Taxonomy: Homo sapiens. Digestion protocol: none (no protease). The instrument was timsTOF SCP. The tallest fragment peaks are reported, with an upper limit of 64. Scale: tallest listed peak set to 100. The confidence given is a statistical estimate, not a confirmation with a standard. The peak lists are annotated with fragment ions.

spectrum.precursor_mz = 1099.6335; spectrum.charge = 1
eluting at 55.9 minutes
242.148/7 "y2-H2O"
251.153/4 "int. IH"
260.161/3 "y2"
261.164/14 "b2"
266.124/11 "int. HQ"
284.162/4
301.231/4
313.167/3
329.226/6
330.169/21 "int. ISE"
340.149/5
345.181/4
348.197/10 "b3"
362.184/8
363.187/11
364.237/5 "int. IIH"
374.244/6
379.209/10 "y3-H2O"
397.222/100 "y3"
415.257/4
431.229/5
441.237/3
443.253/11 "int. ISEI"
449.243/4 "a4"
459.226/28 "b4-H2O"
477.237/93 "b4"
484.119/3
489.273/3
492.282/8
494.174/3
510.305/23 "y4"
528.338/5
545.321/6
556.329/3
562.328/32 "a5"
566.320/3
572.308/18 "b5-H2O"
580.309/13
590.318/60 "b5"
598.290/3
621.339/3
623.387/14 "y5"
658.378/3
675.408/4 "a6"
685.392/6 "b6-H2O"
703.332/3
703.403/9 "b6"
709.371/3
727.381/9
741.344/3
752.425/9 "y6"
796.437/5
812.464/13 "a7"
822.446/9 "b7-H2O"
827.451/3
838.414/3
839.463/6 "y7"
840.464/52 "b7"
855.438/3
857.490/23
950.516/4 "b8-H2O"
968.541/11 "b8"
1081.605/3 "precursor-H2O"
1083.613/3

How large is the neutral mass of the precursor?
In daltons, 1098.626, from (m/z − 1.00728) × 1.

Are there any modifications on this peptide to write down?
None.

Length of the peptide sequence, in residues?
The peptide is 9 residues long.

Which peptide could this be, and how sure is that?
FISEIIHQL
ID confidence: almost certain
Competing matches: n/a

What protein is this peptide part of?
Tripartite motif-containing protein 2 (TRIM2, Q9C040), residues 185 to 193.